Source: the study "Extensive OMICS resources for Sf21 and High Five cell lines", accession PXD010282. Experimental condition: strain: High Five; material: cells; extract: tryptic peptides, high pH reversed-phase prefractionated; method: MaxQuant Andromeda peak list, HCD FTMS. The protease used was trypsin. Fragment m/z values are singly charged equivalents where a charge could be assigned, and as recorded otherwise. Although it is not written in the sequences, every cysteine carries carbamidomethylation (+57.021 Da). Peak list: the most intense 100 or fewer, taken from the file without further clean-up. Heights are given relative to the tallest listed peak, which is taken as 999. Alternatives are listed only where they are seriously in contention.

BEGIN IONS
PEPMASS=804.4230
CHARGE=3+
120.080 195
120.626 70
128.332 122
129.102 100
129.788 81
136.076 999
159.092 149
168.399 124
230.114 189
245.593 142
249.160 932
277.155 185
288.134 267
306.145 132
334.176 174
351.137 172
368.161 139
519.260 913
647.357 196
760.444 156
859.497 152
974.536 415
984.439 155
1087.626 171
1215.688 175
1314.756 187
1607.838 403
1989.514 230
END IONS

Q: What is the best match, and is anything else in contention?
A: YLGYETQEIVQIDVLKPSMGK
Chance of being right: 99%

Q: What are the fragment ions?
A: 136.076 is imm. Y; 249.160 is a2; 519.260 is y5; 974.536 is y9; 647.357 is y6; 230.114 is internal TQ; 1314.756 is y12; 277.155 is b2; 1215.688 is y11; 334.176 is b3; 1087.626 is y10; 760.444 is y7; 984.439 is b8; 859.497 is y8; 129.102 is y1-H2O